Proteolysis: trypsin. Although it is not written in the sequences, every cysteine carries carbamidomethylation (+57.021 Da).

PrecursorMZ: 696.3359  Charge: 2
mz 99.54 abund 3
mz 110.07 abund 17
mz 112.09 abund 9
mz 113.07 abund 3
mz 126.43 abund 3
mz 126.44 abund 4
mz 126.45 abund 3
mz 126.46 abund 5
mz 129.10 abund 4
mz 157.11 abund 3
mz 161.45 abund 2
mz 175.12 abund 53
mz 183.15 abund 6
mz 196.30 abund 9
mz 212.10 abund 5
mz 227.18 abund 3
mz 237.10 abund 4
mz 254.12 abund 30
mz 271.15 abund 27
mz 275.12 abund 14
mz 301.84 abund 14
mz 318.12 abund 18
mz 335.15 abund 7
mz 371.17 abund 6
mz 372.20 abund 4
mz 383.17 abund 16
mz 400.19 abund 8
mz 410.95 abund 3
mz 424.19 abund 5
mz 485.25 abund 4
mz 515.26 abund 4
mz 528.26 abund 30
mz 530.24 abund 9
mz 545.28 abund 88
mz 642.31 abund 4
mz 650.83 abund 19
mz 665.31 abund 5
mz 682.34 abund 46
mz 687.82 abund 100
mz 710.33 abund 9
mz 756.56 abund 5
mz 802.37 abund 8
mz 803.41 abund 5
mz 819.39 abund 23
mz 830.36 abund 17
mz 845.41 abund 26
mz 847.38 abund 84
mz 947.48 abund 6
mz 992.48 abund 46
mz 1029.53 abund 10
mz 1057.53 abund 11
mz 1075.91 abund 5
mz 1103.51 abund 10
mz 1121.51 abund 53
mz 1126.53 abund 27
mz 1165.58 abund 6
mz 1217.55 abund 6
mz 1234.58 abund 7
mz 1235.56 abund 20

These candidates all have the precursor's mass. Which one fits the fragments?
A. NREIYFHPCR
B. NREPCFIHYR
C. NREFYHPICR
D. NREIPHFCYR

Candidate C. Matches (b and y ions) = 8 for A, 6 for B, 14 for C and 6 for D.

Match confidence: near certain
Assignments: H immonium at 110.07; R-17 immonium at 112.09; y1-18 at 157.11; y1 at 175.12; b2-17 at 254.12; b2 at 271.15; y2-17 at 318.12; y2 at 335.15; internal-PIC at 371.17; a3 at 372.20; b3-17 at 383.17; b3 at 400.19; b6^2 at 424.19; y4-17 at 528.26; b4-17 at 530.24; y4 at 545.28; y5 at 682.34; precursor-17^2 at 687.82; b5 at 710.33; a6 at 819.39; b6-17 at 830.36; y6 at 845.41; b6 at 847.38; y7 at 992.48; b8 at 1057.53; y8-18 at 1103.51; y8 at 1121.51; b9 at 1217.55